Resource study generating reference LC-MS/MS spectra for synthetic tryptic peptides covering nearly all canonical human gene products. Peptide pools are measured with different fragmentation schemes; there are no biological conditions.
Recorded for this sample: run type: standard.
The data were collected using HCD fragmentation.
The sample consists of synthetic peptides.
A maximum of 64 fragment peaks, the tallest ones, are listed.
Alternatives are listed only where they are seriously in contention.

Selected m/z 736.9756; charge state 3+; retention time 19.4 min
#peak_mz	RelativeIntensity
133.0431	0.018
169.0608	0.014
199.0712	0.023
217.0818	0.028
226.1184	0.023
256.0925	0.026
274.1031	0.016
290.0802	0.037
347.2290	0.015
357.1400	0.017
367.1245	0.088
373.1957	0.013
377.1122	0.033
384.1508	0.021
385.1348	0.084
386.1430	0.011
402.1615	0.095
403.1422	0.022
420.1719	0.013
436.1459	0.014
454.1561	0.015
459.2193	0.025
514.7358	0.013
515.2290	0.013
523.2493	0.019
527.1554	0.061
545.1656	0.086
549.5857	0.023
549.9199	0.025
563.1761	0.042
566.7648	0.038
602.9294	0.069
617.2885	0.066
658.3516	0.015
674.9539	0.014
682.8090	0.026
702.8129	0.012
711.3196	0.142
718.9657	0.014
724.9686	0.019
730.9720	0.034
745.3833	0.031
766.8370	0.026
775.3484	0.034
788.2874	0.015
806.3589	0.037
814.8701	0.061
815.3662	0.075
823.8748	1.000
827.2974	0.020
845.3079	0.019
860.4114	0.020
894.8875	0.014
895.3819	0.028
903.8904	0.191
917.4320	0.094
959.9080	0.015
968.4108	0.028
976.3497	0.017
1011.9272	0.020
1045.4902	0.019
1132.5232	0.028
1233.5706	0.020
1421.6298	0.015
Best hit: EGSEC(+57.02)PQGMTSQGDSSSHSLK
Conf.: 0.99
Mods: carbamidomethylation on C5 | Calculated mass: 2207.9059 Da | Precursor error: -0.4 ppm | Matched intensity: 83% | Bond coverage: 15 of 20 | Residues whose order the peaks leave open: E1-G2, S16-H18, S19-K21
Assignments: y_3 (347.2290) | y_6 (658.3516) | y_7 (745.3833) | y_7++ (373.1957) | y_8 (860.4114) | y_9 (917.4320) | y_9++ (459.2193) | y_10 (1045.4902) | y_10++ (523.2493) | y_11 (1132.5232) | y_11++ (566.7648) | y_12 (1233.5706) | y_12++ (617.2885) | y_13++ (682.8090) | y_14 (1421.6298) | y_14++ (711.3196) | y_15++ (775.3484) | y_16++ (823.8748) | y_17++ (903.8904) | y_18++ (968.4108) | y_19++ (1011.9272) | y_19+++ (674.9539) | b_3 (274.1031) | b_4 (403.1422) | b_5 (563.1761) | b_7 (788.2874) | b_8 (845.3079) | b_9 (976.3497) | y_10-NH3++ (514.7358) | y_14-NH3++ (702.8129) | y_15-NH3++ (766.8370) | y_16-H2O++ (814.8701) | y_16-NH3++ (815.3662) | y_17-H2O++ (894.8875) | y_17-NH3++ (895.3819) | b_2-H2O (169.0608) | b_3-H2O (256.0925) | b_4-H2O (385.1348) | b_5-H2O (545.1656) | b_8-H2O (827.2974) | parent-H2O+++ (730.9720) | int. SE-H2O (199.0712) | int. SE (217.0818) | int. PQ (226.1184) | int. EC(+57.02) (290.0802) | int. SEC(+57.02) (377.1122) | int. PQGMT (515.2290) | C(cam) immonium (133.0431)